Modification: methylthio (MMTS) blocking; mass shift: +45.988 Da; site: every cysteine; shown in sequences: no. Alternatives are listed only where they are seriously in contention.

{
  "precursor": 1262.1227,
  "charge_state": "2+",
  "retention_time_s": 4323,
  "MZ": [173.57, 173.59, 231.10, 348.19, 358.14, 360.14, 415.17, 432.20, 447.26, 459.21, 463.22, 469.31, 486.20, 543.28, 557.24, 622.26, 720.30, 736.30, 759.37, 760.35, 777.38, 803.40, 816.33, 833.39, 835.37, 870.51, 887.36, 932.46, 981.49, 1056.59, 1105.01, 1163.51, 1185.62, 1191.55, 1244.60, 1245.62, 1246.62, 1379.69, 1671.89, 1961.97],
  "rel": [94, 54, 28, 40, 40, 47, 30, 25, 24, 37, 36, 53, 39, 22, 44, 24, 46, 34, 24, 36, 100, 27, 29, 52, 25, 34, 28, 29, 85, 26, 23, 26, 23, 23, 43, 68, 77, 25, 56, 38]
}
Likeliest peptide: VAEYVPEDGLAGHEWPEGSLVLR
Probability correct: 0.90
Modified residues: none
Bond coverage: 6 of 22
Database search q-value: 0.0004
From protein: Exocrine gland secreted peptide 6 (Esp6, A0A3B2WD20)
Residues: 128-150
Neutral mass: 2522.231 Da
Order not fixed by the main ion series: V1-Y4, P6-A11, G12-H13, P16-R23
Fragment assignments: 463.22 b4, 870.51 y8, 981.49 y18++, 1056.59 y9, 1185.62 y10, 1379.69 y12, 1961.97 y18

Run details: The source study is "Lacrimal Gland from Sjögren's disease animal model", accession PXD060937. Taxonomy: Mus musculus. Sample conditions: material: lacrimal gland; strain: BALB/c; health: healthy control; time: 38 weeks of age; extract: urea lysate, S-Trap tryptic digest. Proteins were subjected to digestion with trypsin. MS2 spectra: HCD, acquired on Orbitrap Fusion ETD.